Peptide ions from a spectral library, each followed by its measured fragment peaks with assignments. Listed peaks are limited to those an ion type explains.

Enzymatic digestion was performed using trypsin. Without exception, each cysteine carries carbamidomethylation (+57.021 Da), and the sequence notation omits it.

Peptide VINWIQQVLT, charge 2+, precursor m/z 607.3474
233.145	287	y2
442.264	287	y4-18
513.289	287	b4
588.321	287	y5
598.341	431	precursor-18^2
626.370	287	b5
882.482	999	b7
981.529	567	b8
1094.651	431	b9
Reliability: very strong

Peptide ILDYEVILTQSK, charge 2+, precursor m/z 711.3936
227.180	242	b2
342.205	336	b3
463.241	569	y4
505.267	193	b4
558.322	198	y5-18
576.329	475	y5
689.435	258	y6
733.377	335	b6
788.469	338	y7
846.461	337	b7
917.544	289	y8
959.510	193	b8
1080.593	523	y9
1178.565	145	y10-17
1195.629	999	y10
1308.710	145	y11
Reliability: very strong